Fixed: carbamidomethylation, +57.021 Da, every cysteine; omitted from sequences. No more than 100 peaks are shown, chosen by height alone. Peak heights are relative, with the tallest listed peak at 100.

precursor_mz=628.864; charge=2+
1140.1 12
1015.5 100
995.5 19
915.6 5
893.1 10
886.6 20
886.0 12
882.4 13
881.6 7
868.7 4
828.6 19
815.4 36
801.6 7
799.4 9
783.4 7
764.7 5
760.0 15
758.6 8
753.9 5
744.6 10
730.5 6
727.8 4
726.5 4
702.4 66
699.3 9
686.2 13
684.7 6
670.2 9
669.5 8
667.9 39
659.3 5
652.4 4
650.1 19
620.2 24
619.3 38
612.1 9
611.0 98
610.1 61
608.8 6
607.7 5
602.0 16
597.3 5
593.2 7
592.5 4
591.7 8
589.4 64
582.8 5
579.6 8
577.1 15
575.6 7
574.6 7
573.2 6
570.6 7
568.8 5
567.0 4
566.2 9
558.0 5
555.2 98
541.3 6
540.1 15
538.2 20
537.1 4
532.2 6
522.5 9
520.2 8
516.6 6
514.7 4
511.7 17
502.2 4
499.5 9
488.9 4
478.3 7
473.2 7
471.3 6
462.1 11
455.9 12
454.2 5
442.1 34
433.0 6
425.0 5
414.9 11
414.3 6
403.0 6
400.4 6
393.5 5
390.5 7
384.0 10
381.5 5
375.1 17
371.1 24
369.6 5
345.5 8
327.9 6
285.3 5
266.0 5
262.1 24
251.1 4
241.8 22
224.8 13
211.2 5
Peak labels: 262.1 is y2; 371.1 is b3; 375.1 is y3; 425.0 is b4-NH3; 442.1 is b4; 538.2 is b5-NH3; 555.2 is b5; 589.4 is y5; 702.4 is y6; 783.4 is b7; 815.4 is y7; 882.4 is b8; 995.5 is b9; 1015.5 is y9
Peptide matches:
1. LQEAIIDVISR	0.99
Modifications: none | Explained intensity: 37% | Source protein: Formamidopyrimidine-DNA glycosylase (mutM, A0A2T5IQX8) | Position in protein: 203-213

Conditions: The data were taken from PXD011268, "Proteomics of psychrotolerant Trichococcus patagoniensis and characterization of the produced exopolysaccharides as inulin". Source species: Trichococcus patagoniensis. Recorded for this sample: strain: DSM 18806T; material: cells; treatment: growth at 30 °C; extract: French press lysate, in-gel tryptic digest; fraction: gel slice c. Protein cleavage by trypsin. Fragmentation: CID; instrument: LTQ Orbitrap. Fragment masses are of low resolution, good to about 0.5 m/z.